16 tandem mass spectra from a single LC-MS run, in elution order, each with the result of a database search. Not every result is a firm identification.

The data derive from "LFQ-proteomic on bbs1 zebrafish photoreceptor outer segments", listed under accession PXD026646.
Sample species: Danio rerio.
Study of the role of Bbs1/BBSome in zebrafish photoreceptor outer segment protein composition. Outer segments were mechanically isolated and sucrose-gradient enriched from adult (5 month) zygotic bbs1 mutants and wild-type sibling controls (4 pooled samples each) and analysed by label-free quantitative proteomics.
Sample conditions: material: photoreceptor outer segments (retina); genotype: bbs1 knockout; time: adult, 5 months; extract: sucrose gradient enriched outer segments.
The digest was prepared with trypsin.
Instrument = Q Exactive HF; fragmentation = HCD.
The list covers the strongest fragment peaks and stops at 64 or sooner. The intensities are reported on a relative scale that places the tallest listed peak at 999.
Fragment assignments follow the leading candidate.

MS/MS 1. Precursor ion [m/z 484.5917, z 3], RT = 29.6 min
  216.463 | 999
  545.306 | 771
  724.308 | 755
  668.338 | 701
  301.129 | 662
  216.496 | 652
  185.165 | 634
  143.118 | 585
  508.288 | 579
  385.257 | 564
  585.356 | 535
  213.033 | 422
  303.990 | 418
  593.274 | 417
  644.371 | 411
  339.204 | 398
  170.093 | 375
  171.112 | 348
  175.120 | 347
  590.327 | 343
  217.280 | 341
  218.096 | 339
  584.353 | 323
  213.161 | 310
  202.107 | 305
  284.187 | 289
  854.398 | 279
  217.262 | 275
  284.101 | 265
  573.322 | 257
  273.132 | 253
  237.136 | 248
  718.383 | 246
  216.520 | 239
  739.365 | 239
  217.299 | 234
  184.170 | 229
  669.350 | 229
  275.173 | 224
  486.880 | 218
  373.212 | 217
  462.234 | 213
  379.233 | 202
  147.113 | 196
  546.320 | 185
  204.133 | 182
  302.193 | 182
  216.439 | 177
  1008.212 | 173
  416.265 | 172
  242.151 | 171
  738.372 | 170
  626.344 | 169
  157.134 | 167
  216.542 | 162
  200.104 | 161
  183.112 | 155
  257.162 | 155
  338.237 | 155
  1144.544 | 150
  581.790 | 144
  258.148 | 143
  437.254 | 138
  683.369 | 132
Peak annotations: 175.120 (y1); 590.327 (y5); 718.383 (y6); 237.136 (b2); 437.254 (b4); 508.288 (b5); 257.162 (y2-NH3)
Peptide matches:
  HVSIAPEQTNTVR (85%)
  none of these (15%)
PTMs: none
Bond coverage: 6 of 12

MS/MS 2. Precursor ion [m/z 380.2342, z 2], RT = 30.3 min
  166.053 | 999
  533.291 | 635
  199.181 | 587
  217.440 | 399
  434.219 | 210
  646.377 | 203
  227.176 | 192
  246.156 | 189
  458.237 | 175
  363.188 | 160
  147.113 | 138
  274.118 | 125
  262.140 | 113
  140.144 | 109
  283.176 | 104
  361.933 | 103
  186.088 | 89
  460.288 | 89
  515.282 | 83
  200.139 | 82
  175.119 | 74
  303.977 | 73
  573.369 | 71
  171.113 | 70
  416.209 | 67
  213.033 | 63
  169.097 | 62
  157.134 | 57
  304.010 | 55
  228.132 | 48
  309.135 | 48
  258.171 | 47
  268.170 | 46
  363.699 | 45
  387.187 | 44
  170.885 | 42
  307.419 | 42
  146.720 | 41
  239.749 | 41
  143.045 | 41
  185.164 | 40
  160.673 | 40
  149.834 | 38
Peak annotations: 147.113 (y1); 262.140 (y2); 363.188 (y3); 533.291 (y5); 646.377 (y6); 227.176 (b2); 416.209 (y4-H2O); 515.282 (y5-H2O); 199.181 (a2); 387.187 (internal VATD)
Peptide matches:
  LLVATDK (95%)
PTMs: none
Bond coverage: 5 of 6

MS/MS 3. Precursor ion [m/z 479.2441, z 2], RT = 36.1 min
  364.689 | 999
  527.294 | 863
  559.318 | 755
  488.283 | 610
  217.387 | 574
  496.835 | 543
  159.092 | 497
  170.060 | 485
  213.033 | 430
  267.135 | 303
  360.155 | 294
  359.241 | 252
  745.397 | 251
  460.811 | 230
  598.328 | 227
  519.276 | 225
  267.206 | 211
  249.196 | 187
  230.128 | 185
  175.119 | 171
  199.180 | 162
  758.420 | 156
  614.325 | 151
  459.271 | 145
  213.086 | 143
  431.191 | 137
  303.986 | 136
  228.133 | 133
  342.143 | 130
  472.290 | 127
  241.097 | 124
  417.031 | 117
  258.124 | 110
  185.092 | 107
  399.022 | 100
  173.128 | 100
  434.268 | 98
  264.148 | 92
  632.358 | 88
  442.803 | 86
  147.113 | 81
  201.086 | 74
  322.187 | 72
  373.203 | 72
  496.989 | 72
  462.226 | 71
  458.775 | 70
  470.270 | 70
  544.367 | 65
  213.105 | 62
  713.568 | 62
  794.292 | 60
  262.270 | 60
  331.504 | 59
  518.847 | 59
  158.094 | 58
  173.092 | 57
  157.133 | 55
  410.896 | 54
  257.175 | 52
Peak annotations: 175.119 (y1); 527.294 (y5); 264.148 (y5^2); 598.328 (y6); 745.397 (y7); 373.203 (y7^2); 213.086 (b2); 360.155 (b3); 431.191 (b4); 158.094 (y1-NH3); 364.689 (y7-NH3^2); 342.143 (b3-H2O); 185.092 (a2)
Peptide matches:
  DPFAPSAPR (45%)
  none of these (55%)

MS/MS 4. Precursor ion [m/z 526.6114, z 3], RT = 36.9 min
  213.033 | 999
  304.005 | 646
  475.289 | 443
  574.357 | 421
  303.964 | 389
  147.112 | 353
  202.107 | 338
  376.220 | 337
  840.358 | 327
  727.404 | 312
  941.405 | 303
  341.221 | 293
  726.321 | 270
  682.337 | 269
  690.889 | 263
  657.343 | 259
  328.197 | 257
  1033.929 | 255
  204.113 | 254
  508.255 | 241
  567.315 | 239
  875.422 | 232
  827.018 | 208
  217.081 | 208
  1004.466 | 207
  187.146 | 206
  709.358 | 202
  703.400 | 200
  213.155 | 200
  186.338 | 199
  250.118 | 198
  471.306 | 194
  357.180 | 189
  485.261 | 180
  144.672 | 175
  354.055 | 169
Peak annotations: 147.112 (y1); 376.220 (y4); 475.289 (y5); 574.357 (y6); 703.400 (y7); 875.422 (b9); 1004.466 (b10); 357.180 (internal PSAT)
Peptide matches:
  FGKPSATDAEVVSAAK (90%)
PTMs: none
Bond coverage: 5 of 15

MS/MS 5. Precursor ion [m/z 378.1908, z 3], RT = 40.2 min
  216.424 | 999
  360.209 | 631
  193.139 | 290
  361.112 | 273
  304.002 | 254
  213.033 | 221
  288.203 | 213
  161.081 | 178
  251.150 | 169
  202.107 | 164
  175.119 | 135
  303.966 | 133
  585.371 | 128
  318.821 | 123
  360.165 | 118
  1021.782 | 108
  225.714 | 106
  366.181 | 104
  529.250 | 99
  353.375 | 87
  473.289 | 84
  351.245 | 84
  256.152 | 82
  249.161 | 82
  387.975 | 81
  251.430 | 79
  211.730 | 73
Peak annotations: 175.119 (y1); 288.203 (y2); 251.150 (b2); 366.181 (b3); 529.250 (b4)
Peptide matches:
  LHDYANMIR (85%)
  none of these (15%)
PTMs: none
Bond coverage: 5 of 8

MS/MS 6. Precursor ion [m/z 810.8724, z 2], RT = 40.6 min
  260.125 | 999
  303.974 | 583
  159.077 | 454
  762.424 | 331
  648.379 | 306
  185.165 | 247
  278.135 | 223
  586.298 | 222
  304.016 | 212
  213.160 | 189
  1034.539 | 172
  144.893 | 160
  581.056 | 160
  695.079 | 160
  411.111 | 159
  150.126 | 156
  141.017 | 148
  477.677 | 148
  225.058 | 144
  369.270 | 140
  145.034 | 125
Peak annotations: nothing assigned
Peptide matches: unknown

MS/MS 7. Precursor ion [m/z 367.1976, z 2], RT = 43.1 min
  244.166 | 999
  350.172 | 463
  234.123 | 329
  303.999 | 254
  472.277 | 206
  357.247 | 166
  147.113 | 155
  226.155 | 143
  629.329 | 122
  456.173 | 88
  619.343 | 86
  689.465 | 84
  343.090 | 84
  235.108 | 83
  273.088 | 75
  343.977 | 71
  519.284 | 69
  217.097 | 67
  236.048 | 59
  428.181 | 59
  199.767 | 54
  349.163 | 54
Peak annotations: nothing assigned
Peptide matches: no reliable match

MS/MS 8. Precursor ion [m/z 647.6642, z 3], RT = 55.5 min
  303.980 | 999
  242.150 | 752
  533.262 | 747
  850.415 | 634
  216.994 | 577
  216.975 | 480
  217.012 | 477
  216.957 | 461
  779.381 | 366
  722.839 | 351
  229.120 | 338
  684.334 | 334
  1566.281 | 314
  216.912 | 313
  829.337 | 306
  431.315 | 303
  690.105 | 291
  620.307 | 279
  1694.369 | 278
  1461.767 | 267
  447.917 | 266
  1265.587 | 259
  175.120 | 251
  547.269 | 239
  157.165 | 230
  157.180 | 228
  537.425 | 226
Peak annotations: 547.269 (y5); 684.334 (y6); 722.839 (y13^2); 779.381 (y14^2); 850.415 (y16^2); 242.150 (b2)
Peptide matches:
  LQAALDM[Oxidation]QSGIIHAAEEK (90%)
PTMs: oxidation on M7
Bond coverage: 5 of 17

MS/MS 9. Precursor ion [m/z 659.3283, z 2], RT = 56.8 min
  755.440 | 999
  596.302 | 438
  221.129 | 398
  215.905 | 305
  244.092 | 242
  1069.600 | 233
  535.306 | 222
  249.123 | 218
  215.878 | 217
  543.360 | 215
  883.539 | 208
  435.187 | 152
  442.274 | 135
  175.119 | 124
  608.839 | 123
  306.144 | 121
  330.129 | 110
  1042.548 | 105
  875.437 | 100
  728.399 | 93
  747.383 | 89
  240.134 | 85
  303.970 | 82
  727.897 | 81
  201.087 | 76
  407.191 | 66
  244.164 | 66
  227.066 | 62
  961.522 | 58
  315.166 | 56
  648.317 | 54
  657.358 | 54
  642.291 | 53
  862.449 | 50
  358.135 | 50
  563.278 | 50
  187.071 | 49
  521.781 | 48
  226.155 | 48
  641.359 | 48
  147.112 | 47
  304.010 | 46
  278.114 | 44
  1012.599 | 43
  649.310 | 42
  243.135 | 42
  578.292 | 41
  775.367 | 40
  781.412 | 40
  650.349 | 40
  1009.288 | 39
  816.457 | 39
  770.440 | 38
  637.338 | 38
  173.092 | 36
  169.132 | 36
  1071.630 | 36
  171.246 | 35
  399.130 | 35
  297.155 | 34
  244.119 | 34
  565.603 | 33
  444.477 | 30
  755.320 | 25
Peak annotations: 175.119 (y1); 648.317 (y6); 747.383 (y7); 875.437 (y8); 201.087 (b2); 330.129 (b3); 173.092 (a2)
Peptide matches:
  AEEIQVVMEGGR (65%)
  none of these (35%)

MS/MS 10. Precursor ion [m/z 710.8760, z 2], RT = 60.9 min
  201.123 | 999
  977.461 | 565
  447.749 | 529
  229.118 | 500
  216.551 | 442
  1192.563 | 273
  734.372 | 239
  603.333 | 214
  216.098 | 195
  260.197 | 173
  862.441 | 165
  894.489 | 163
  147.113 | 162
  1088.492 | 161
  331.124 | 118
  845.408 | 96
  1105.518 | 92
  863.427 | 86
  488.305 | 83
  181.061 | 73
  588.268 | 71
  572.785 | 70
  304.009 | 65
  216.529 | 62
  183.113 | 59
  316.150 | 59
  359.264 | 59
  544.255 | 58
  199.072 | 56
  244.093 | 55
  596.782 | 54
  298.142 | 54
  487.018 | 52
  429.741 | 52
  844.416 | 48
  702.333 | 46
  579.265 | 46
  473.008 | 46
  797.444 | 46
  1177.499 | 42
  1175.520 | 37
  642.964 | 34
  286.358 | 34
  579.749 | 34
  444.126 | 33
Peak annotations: nothing assigned
Peptide matches: not identified
Part of the spectrum fits: DLSQDQMDEVLK (2+, m/z 710.84): 147.113 (y1); 229.118 (b2); 260.197 (y2); 316.150 (b3); 359.264 (y3); 488.305 (y4); 603.333 (y5); 734.372 (y6); 977.461 (y8); 1105.518 (y9)

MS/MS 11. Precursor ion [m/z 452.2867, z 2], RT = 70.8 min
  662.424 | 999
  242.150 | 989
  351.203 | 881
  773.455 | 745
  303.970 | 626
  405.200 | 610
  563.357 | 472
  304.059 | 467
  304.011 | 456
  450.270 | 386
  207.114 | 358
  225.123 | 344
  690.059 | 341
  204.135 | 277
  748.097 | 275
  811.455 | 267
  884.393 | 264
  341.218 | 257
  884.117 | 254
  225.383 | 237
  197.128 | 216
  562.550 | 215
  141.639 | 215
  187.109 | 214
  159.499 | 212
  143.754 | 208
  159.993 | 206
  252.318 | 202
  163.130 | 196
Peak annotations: 563.357 (y5); 341.218 (b4); 773.455 (y8-NH3)
Peptide matches:
  IGGLGFLVK (40%)
  none of these (60%)

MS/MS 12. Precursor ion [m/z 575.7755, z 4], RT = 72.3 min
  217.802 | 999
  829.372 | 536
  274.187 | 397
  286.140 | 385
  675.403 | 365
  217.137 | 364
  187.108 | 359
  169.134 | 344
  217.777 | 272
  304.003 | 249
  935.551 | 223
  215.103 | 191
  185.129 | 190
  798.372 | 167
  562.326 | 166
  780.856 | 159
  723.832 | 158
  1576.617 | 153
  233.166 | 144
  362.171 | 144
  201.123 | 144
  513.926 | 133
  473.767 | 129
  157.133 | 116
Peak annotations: nothing assigned
Peptide matches: no reliable match

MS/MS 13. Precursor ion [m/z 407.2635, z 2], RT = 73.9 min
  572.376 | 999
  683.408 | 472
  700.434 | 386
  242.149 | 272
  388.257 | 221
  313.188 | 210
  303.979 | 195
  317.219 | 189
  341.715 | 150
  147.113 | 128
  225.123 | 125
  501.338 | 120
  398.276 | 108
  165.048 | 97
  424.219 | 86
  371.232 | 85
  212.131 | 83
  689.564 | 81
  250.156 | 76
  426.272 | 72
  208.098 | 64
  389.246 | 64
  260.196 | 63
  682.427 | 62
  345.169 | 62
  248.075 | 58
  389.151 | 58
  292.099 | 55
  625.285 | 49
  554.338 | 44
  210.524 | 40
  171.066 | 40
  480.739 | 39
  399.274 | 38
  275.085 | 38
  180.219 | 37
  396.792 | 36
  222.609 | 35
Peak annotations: 147.113 (y1); 388.257 (y3); 501.338 (y4); 572.376 (y5); 700.434 (y6); 242.149 (b2); 313.188 (b3); 426.272 (b4); 371.232 (y3-NH3); 683.408 (y6-NH3); 225.123 (b2-NH3); 398.276 (a4)
Peptide matches:
  LQAIIQK (25%)
  LQALLQK (25%)
  IQAIIQK (25%)
  none of these (25%)
I/L variants: identical fragment masses.

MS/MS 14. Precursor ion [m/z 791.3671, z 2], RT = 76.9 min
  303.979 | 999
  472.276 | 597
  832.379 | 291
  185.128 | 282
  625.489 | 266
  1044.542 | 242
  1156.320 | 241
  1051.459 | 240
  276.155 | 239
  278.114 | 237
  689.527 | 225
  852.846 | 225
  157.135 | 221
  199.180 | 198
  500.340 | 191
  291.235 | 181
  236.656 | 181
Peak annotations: 472.276 (y4); 832.379 (y7); 1044.542 (y9); 278.114 (b3)
Peptide matches:
  GGYMEVINMDPEVK (90%)
PTMs: none
Bond coverage: 4 of 13

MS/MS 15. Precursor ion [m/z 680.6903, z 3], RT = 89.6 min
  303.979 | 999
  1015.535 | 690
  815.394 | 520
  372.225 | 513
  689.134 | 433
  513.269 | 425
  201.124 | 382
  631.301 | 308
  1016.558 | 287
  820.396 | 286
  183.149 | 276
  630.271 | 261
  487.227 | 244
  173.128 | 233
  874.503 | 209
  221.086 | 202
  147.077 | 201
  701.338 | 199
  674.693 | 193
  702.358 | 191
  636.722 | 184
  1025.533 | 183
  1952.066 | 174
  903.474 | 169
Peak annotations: 372.225 (y3); 701.338 (y6); 815.394 (y7); 1025.533 (y9); 513.269 (y9^2); 1015.535 (b10); 674.693 (precursor-H2O^3)
Peptide matches:
  IGGVHLSFFGPLNEEAPQK (60%)
  none of these (40%)

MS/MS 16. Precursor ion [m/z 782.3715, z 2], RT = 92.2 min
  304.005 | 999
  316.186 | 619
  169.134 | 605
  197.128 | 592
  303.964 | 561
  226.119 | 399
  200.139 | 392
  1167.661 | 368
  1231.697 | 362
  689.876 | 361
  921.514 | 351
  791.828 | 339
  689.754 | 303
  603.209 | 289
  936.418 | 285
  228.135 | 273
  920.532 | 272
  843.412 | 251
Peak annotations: 316.186 (y3); 228.135 (b2); 936.418 (b8); 200.139 (a2)
Peptide matches:
  NLSDFDLMSPQPVT (60%)
  none of these (40%)